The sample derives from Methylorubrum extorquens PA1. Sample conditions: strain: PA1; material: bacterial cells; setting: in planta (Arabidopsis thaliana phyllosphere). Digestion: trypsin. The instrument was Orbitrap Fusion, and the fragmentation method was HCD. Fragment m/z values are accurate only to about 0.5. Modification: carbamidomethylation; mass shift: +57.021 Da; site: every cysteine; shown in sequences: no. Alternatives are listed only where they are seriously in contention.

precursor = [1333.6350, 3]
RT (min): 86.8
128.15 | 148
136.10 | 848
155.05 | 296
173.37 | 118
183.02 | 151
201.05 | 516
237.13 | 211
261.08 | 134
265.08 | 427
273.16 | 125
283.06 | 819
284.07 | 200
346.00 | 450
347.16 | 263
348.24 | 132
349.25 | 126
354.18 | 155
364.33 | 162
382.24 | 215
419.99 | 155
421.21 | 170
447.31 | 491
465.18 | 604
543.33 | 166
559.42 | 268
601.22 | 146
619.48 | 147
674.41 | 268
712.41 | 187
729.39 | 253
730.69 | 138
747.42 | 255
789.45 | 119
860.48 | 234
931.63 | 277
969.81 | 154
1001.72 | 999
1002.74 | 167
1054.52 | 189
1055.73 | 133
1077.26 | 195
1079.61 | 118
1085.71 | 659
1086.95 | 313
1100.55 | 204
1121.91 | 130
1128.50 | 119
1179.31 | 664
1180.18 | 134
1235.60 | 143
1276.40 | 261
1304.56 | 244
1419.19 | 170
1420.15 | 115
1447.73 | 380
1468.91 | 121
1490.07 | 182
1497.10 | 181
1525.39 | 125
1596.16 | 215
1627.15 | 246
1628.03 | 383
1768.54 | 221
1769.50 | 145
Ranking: {"VTYTPGQPYVGATLSMYPAPGSHGGM[+15.9949]GNFIAWDNLQGK": "85%", "another sequence or form": "15%"}
Mods: oxidation on M26; Monoisotopic mass: 3997.8767 Da; Precursor error: +1.6 ppm; Precursor neutral mass: 3997.883 Da; Order taken from the database: V1-T2, P5-G6, P8-Y9, V10-L14, S15-Y17, P18-A19, P20-I30, N34-K38
Peak identities:
  559.42 y(5)
  674.41 y(6)
  860.48 y(7)
  931.63 y(8)
  1001.72 y(19) 2+
  1085.71 y(21) 2+
  1276.40 y(24) 2+
  1497.10 y(29) 2+
  1627.15 y(31) 2+
  1179.31 y(34) 3+
  201.05 b(2)
  364.33 b(3)
  465.18 b(4)
  619.48 b(6)
  747.42 b(7)
  447.31 b(4)-H2O
  729.39 b(7)-H2O
  136.10 Imm-Y